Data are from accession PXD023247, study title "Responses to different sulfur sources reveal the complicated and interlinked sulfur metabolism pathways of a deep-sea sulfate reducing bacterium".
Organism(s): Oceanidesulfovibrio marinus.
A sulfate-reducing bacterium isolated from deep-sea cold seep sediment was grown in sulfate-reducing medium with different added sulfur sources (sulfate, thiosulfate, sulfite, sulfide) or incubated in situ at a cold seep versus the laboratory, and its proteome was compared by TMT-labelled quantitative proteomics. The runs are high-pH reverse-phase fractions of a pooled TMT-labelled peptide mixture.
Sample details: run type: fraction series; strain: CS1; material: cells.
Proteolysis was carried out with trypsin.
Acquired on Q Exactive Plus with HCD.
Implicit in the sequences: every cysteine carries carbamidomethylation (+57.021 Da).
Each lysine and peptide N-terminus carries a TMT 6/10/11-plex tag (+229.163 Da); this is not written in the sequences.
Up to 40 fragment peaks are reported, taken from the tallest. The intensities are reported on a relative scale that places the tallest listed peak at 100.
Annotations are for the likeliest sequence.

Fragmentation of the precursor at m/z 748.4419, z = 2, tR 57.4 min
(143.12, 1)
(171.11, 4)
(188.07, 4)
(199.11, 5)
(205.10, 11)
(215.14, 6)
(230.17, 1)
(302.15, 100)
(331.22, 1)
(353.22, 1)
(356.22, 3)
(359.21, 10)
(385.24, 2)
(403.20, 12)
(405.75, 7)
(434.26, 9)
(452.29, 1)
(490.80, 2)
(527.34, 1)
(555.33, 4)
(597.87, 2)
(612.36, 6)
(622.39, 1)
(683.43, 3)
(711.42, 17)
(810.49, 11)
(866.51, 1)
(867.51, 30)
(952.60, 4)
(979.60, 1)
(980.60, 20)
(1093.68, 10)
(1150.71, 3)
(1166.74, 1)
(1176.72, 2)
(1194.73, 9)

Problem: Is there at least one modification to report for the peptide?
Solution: No reportable modification.

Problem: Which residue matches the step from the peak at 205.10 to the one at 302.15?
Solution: The interval measures 97.05 and matches proline (P), residue mass 97.05.

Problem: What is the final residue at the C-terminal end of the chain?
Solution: That is tryptophan (W).

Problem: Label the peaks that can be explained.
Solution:
mz,ion
143.12,int. GI-CO
171.11,int. GI
199.11,int. TP
205.10,y1
215.14,int. IT
230.17,whole tag
302.15,y2
331.22,a1
353.22,int. PVGV
359.21,b1
385.24,int. GIIT
403.20,y3
452.29,int. PVGVV
527.34,a3
555.33,b3
612.36,b4
683.43,a5
711.42,b5
810.49,b6
866.51,y8-H2O
867.51,b7
952.60,a8
980.60,b8
1093.68,b9
1166.74,a10
1176.72,b10-H2O
1194.73,b10

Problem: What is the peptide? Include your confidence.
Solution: EPVGVVGIITPW - 99%

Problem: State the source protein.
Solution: NAD-dependent succinate-semialdehyde dehydrogenase (E8L03_07105, A0ABX6NEH9), residues 145 to 156; the same sequence is also encoded elsewhere (other genes: 1).